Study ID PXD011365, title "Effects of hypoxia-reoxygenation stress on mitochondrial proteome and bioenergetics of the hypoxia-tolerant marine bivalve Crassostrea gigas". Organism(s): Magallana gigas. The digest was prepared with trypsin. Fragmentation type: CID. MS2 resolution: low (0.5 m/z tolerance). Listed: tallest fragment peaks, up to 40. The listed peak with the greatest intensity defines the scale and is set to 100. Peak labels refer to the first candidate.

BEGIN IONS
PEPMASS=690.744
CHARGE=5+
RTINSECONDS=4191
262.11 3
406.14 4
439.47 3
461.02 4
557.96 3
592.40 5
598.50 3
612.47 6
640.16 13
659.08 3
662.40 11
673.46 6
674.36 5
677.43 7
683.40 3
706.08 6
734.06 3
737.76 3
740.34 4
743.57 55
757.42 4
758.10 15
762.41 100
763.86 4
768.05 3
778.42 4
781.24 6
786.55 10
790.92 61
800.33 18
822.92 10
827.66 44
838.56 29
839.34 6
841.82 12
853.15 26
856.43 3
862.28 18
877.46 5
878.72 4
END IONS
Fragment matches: 406.14 (b4), 592.40 (y9^2), 612.47 (b12^2), 778.42 (y6-17)
Rank 1: SGFNPQHVADGLYGNHLNVMDWTTHELIKR
Certainty: possible
Observed mass: 3448.684 Da